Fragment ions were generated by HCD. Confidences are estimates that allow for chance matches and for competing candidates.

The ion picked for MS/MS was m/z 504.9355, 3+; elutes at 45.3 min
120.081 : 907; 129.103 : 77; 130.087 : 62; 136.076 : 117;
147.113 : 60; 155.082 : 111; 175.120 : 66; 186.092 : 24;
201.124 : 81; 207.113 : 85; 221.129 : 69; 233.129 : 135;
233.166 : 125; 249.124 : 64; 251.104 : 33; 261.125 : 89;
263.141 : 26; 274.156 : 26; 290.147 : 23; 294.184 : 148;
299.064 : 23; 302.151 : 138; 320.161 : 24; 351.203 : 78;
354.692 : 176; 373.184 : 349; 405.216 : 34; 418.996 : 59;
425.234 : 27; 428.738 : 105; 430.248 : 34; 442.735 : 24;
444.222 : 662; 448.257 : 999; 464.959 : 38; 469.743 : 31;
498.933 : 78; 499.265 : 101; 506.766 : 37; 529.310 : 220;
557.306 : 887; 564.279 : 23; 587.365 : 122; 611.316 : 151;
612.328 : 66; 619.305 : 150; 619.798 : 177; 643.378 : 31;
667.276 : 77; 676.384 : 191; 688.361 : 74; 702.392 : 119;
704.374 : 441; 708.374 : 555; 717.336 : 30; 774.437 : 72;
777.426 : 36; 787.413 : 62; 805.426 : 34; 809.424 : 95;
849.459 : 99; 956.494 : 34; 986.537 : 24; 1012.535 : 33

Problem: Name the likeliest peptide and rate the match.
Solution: RTDAIFTPYPGFK, probability 99%

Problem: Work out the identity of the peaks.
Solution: {"147.113": "y1 +K", "294.184": "y2 +F", "351.203": "y3 +G", "448.257": "y4 +P", "611.316": "y5 +Y", "708.374": "y6 +P", "354.692": "y6^2", "809.424": "y7 +T", "405.216": "y7^2", "956.494": "y8 +F", "373.184": "b3 +RTD", "444.222": "b4 +A", "557.306": "b5 +I", "704.374": "b6 +F", "805.426": "b7 +T", "129.103": "y1-H2O", "130.087": "y1-NH3", "430.248": "y4-H2O", "469.743": "y8-H2O^2", "787.413": "b7-H2O", "442.735": "b8-H2O^2", "529.310": "a5", "676.384": "a6", "777.426": "a7", "498.933": "precursor-H2O^3", "499.265": "precursor-NH3^3", "155.082": "int PG", "221.129": "int FT-CO", "233.129": "int PY-CO", "249.124": "int FT", "261.125": "int PY", "302.151": "int PGF", "120.081": "Imm-F", "136.076": "Imm-Y"}

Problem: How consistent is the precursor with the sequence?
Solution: The calculated value is m/z 504.9330, and the resulting error is +4.9 ppm.